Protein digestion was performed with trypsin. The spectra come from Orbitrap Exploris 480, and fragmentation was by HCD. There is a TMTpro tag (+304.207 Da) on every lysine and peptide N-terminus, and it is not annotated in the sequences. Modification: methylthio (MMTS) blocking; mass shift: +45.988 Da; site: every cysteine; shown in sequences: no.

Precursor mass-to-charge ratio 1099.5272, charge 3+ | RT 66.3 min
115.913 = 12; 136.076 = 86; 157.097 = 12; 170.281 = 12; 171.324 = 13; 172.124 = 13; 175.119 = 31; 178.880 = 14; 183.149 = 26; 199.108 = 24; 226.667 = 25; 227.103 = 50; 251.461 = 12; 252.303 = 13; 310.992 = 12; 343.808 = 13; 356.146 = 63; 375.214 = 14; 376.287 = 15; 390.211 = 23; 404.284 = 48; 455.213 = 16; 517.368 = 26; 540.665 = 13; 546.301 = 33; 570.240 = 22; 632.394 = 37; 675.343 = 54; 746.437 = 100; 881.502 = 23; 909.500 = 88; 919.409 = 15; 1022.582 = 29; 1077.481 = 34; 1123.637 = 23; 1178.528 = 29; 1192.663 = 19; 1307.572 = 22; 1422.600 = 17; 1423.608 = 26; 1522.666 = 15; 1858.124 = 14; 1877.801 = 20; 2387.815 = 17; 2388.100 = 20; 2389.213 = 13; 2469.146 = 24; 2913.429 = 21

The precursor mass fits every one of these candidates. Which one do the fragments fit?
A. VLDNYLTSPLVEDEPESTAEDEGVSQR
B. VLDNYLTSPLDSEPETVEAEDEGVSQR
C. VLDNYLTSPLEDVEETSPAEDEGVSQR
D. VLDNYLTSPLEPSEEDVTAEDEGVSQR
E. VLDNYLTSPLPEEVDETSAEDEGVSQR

Option: E; peptide: VLDNYLTSPLPEEVDETSAEDEGVSQR.

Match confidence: firm
Fragment ions: 136.076 immonium Y, 157.097 int(GV), 175.119 y1, 199.108 int(PE-CO), 227.103 int(PE), 356.146 int(PEE), 376.287 a1, 390.211 y3, 404.284 b1, 455.213 int(PEEV), 517.368 b2, 546.301 y5, 570.240 int(PEEVD), 632.394 b3, 675.343 y6, 746.437 b4, 881.502 a5, 909.500 b5, 919.409 y8, 1022.582 b6, 1077.481 y10, 1123.637 b7, 1178.528 y11, 1192.663 b8-H2O, 1307.572 y12, 1422.600 y13, 1423.608 y13 iso1, 2388.100 y22